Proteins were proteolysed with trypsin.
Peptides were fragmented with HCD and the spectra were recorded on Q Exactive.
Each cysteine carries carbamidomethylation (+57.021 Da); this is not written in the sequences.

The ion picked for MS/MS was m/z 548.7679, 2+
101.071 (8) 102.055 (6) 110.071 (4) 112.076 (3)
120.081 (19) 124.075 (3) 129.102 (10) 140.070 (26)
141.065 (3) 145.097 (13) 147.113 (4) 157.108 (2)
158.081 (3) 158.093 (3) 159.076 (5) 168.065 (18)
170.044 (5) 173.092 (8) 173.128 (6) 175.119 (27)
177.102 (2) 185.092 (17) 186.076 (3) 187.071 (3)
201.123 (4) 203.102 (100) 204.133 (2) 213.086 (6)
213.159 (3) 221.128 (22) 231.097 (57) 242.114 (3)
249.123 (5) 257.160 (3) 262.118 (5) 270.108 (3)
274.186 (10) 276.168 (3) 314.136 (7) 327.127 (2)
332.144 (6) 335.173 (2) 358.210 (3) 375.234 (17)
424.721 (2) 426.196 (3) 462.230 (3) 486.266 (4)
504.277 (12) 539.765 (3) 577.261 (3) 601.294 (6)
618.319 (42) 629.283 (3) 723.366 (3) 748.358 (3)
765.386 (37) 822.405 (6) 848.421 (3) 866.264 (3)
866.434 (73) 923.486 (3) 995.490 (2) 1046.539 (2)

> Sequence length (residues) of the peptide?
A total of 9 residues.

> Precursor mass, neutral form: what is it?
1095.521 Da, where the mass equals 2 times (m/z − 1.00728).

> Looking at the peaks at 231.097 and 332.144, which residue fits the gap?
Gap 101.047: threonine (T), residue mass 101.048.

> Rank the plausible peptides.
TETFNETVR [99%]

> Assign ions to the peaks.
175.12: y1
274.19: y2
375.23: y3
504.28: y4
618.32: y5
765.39: y6
866.43: y7
231.10: b2
332.14: b3
157.11: y1-H2O
158.09: y1-NH3
257.16: y2-NH3
358.21: y3-NH3
486.27: y4-H2O
601.29: y5-NH3
748.36: y6-NH3
848.42: y7-H2O
213.09: b2-H2O
314.14: b3-H2O
203.10: a2
539.77: p-H2O++
173.13: internal-TV-CO
201.12: internal-TV
221.13: internal-TF-CO
249.12: internal-TF
262.12: internal-FN
102.06: E immonium
120.08: F immonium

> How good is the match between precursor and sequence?
Error in ppm: +1.5 (calculated m/z 548.7671).

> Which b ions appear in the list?
b2 and b3.

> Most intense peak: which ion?
What appears at m/z 203.102 is a2, namely the first 2 residues (TE), charge 1+, minus CO.

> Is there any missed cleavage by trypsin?
None present.